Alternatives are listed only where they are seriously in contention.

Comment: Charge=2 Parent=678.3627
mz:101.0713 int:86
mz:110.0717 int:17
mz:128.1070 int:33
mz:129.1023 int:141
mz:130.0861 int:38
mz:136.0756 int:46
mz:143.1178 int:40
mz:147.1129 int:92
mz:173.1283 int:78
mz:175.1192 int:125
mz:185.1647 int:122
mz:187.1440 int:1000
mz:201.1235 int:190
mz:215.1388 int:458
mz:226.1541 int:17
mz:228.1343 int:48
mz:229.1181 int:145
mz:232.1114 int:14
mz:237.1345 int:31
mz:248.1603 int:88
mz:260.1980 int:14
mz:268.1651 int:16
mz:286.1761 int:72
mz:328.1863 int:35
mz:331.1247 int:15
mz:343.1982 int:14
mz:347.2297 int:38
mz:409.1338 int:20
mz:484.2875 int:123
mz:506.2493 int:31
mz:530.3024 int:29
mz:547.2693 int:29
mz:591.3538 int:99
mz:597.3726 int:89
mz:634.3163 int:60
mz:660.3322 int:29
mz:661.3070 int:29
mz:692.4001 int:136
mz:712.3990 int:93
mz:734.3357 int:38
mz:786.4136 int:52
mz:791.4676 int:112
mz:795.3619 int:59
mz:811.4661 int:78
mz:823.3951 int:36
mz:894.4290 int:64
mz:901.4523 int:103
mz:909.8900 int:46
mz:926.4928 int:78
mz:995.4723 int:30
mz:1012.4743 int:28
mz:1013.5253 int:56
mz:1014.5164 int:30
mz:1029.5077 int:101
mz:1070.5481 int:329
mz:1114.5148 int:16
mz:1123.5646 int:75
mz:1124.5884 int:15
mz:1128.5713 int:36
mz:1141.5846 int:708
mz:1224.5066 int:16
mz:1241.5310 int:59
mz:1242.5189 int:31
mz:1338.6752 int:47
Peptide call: TLAGSDVDIHVTK [99%]
Monoisotopic mass: 1354.7092 Da
Precursor mass error: +1.2 ppm
Matched intensity: 68%
Bonds covered: 11 of 12
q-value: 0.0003
From protein: FAS1 domain-containing protein (NEMVEDRAFT_v1g170371, A7SGF7)
Position in protein: 200-212
Precursor neutral mass: 1354.711 Da
Marked peaks: H immonium at 110.0717 | y1-H2O+ at 129.1023 | y1-NH3+ at 130.0861 | y1+ at 147.1129 | internal-VT-CO at 173.1283 | a2+ at 187.1440 | internal-VT at 201.1235 | b2+ at 215.1388 | internal-DI at 229.1181 | internal-HV at 237.1345 | y2+ at 248.1603 | b3-H2O+ at 268.1651 | b3+ at 286.1761 | internal-VDI at 328.1863 | internal-AGSD at 331.1247 | b4+ at 343.1982 | y3+ at 347.2297 | y4+ at 484.2875 | y5+ at 597.3726 | y6+ at 712.3990 | y7+ at 811.4661 | y8+ at 926.4928 | y9+ at 1013.5253 | y10+ at 1070.5481 | y11-H2O+ at 1123.5646 | y11+ at 1141.5846

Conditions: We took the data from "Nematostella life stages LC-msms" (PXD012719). The sample derives from Nematostella vectensis. The digest was prepared with trypsin. Spectra from Q Exactive. Peaks come from MaxQuant's processed lists, in which most multiply charged fragments are given as 1+.